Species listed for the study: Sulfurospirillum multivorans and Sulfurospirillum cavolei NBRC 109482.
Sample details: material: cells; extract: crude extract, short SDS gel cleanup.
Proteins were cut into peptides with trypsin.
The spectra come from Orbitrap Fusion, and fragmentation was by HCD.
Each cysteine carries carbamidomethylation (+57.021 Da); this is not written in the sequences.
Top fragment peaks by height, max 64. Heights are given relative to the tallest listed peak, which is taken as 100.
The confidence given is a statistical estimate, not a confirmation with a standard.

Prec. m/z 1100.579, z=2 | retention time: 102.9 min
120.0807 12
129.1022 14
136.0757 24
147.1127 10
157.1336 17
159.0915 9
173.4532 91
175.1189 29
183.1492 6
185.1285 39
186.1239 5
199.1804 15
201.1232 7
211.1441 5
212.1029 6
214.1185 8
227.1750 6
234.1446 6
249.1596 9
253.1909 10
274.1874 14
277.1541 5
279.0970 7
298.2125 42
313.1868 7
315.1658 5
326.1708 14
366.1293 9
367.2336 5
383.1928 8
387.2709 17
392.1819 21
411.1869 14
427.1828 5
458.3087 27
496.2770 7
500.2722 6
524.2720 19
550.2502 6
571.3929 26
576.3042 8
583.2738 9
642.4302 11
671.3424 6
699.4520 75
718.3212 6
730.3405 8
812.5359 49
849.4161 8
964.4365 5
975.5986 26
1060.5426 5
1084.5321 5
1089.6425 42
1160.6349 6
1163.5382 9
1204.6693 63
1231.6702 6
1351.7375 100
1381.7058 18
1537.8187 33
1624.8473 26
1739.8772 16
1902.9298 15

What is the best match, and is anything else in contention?
ALIYDSWFDNYLGALALVR
Confidence: 99%
Could also be: none found

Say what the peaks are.
y1 175.1189; y2 274.1874; y3 387.2709; y4 458.3087; y5 571.3929; y6 642.4302; y7 699.4520; y8 812.5359; y9 975.5986; y10 1089.6425; y11 1204.6693; y12 1351.7375; y13 1537.8187; y14 1624.8473; y15 1739.8772; y16 1902.9298; b2 185.1285; b3 298.2125; b5 576.3042; b7 849.4161; a2 157.1336; int. IY-CO 249.1596; int. IY 277.1541; int. YD 279.0970; int. GALA 313.1868; int. YDS 366.1293; int. IYD 392.1819; F immonium 120.0807; Y immonium 136.0757; W immonium 159.0915
Probably mixed in: IIGDETDMYAQAYFAYDSK/2 at m/z 1100.99, with y1 147.1127; b2 227.1750; y2 234.1446; y5 583.2738; y6 730.3405; y8 964.4365; y10 1163.5382